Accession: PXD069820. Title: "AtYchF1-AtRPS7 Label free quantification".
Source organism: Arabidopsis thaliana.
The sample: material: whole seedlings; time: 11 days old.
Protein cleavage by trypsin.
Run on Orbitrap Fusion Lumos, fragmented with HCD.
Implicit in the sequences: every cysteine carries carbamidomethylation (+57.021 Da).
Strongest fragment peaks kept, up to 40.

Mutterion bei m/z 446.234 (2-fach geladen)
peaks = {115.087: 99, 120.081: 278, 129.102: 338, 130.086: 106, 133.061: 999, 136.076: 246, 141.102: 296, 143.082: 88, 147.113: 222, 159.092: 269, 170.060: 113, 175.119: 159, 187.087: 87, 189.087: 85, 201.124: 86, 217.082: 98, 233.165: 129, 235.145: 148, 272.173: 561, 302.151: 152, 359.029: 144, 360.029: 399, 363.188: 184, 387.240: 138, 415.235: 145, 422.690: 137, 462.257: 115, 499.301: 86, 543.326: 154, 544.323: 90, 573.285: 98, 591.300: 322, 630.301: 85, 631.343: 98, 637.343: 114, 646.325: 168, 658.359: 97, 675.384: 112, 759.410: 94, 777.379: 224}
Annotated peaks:
272.173 → a2
129.102 → y1-18
591.300 → y5
159.092 → imm(W)
777.379 → y6
147.113 → y1
363.188 → y3
462.257 → y4
130.086 → y1-17
573.285 → y5-18
Suggested sequence: LWEVSEK with an M+1 precursor - good
Chemical formula: C41H63N9O13
Calculated monoisotopic mass: 889.4545 Da
Order not fixed by the main ion series: S5-E6